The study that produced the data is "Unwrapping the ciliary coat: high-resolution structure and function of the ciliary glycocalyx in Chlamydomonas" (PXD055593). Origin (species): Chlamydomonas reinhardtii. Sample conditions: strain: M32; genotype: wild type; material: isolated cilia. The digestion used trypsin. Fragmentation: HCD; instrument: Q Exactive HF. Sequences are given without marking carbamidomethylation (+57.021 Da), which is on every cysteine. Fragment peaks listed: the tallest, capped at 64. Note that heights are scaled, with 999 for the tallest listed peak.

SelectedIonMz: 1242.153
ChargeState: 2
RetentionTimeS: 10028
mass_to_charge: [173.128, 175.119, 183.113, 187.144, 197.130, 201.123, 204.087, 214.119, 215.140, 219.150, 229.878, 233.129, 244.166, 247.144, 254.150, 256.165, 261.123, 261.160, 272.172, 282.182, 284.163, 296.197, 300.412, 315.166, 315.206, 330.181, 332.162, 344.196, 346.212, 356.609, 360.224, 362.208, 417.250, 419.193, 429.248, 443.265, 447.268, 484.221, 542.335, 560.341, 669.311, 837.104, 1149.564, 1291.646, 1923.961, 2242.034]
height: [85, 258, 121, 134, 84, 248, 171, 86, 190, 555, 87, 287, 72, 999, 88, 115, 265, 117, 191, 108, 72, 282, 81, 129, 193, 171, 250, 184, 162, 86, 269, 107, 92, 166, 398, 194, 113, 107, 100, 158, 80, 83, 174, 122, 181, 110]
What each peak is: y3 = 360.224, y11 = 1149.564, y13 = 1291.646, b2 = 247.144, b3 = 346.212, b4 = 447.268, b5 = 560.341, b19 = 1923.961, b4-H2O = 429.248, b5-H2O = 542.335, a2 = 219.150, internal LAA = 256.165, internal TVN = 315.166, internal PYA = 332.162, internal PYAS = 419.193
Proposed sequence: FVVTLPYASTLAAGAVCSDTVNVK
Confidence: 90%
Precursor neutral mass: 2482.291 Da | Order taken from the database: F1-V2, P6-L11, G14-D19, T20-V21, N22-K24